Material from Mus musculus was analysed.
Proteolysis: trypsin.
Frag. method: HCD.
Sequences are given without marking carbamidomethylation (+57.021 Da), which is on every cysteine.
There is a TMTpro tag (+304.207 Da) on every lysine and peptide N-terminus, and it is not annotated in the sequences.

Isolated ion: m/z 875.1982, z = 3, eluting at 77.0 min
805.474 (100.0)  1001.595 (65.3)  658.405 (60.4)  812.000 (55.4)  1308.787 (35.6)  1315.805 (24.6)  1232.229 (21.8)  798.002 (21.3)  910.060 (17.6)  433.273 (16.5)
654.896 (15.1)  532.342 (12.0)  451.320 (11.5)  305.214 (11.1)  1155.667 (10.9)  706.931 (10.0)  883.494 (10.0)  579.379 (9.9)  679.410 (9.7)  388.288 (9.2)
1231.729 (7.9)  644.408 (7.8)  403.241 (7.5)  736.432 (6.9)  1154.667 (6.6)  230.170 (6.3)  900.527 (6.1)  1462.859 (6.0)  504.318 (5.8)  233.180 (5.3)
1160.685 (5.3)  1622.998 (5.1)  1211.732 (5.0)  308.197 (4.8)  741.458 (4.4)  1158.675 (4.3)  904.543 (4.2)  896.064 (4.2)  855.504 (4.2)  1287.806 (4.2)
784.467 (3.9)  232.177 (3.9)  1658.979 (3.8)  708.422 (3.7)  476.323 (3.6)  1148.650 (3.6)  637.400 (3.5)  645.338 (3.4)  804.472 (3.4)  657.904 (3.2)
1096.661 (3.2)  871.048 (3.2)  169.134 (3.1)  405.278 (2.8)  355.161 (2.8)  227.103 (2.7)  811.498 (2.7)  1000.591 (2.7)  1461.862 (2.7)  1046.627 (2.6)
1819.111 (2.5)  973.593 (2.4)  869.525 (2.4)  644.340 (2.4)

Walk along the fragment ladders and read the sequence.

In neutral form, the 3+ precursor at m/z 875.1982 has a mass of 2622.573 Da.

y series, reading in from the C-terminus, initial value water plus a proton (19.018):
y1 451.320: +432.302 = K(+304.21)
y2 579.379: +128.059 = Q
y3 708.422: +129.043 = E
y4 805.474: +97.052 = P
y5 904.543: +99.069 = V
y6 1001.595: +97.052 = P
y8 1211.732: +210.137 = a gap that could be L/I + P
y9 1308.787: +97.055 = P
Subtracting the last y ion from MH+: 1314.79 = an unread stretch

b series, reading in from the N-terminus, initial value a proton (1.007):
b1 433.273: +432.266 = Q with the terminal +304.21
b2 532.342: +99.069 = V
b3 679.410: +147.068 = F
b4 736.432: +57.022 = G
b5 883.494: +147.062 = F
b6 1315.805: +432.311 = K(+304.21)
b? 1622.998: +307.193 = an unread stretch
b? 1819.111: +196.113 = a gap that could be P + V

So far the sequence reads QVFGFKP[210.137]PVPEQK, with masses in place of the unread parts.

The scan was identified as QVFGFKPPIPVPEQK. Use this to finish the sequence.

210.137 Da is PI, whose residues add up to 210.137.
Calculated mass 2622.572 Da; observed 2622.573 Da.

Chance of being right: 0.99
Peak annotations: int(PE) = 227.103; cleaved tag = 305.214; int(PPI) = 308.197; int(PEQ) = 355.161; y4++ = 403.241; a1 = 405.278; b1 = 433.273; y1 = 451.320; int(PPIPV) = 504.318; b2 = 532.342; y2 = 579.379; int(GFK) = 637.400; y9++ = 654.896; b6++ = 658.405; b3 = 679.410; b7++ = 706.931; y3 = 708.422; b4 = 736.432; int(FGFK) = 784.467; y4 = 805.474; b9++ = 812.000; a5 = 855.504; p-NH3+++ = 869.525; y10++ = 871.048; b5 = 883.494; y5 = 904.543; b11++ = 910.060; y6 = 1001.595; y13++ = 1046.627; y7-H2O = 1096.661; y8 = 1211.732; a6 = 1287.806; y9 = 1308.787; b6 = 1315.805; b9 = 1622.998; b11 = 1819.111